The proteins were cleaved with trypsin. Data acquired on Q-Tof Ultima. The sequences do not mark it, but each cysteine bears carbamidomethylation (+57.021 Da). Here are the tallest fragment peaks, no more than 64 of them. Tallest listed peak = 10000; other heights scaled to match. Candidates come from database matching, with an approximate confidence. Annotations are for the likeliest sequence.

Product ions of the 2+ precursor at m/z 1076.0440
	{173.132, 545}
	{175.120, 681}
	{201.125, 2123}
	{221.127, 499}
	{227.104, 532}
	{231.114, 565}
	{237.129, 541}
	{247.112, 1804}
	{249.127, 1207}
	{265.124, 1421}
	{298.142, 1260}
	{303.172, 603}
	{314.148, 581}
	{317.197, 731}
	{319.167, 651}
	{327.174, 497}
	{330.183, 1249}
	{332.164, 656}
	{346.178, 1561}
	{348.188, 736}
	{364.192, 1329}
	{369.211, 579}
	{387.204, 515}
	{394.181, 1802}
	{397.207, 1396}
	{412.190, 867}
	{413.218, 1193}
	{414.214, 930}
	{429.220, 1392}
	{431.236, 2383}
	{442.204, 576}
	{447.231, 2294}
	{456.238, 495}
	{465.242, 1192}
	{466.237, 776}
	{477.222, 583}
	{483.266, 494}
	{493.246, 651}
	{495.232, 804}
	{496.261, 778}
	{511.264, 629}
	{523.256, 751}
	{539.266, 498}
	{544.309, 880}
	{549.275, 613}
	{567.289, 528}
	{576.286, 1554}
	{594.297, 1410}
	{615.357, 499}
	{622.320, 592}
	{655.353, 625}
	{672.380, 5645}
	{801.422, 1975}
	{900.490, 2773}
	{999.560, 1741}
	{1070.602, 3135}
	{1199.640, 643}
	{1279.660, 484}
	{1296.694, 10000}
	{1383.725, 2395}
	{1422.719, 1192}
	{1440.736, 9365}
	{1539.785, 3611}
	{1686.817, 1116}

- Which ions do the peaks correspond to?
  1296.694 -> y13 | 1440.736 -> y15 | 672.380 -> y7 | 1070.602 -> y11 | 900.490 -> y9 | 1383.725 -> y14 | 431.236 -> y4 | 447.231 -> b4-H2O | 201.125 -> b2 | 801.422 -> y8 | 999.560 -> y10 | 346.178 -> b3-H2O | 594.297 -> b5-H2O | 397.207 -> internal-PEAV | 364.192 -> b3 | 298.142 -> internal-PEA | 465.242 -> b4 | 1422.719 -> y15-H2O | 414.214 -> y4-NH3 | 412.190 -> internal-YTF | 317.197 -> y3 | 175.120 -> y1 | 1199.640 -> y12 | 655.353 -> y7-NH3 | 173.132 -> a2 | 227.104 -> internal-PE | 615.357 -> y6 | 1279.660 -> y13-NH3

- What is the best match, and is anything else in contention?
  #1 TVYTFVGSPEAVVEGALNAAR - almost certain

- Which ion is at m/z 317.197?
  The identity of the m/z 317.197 peak is y3: the last 3 residues (AAR), charge 1+.

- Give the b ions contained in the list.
  b2, b3 and b4.

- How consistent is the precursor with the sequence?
  The theoretical value, m/z 1076.0577, yields a relative error of -12.7 ppm.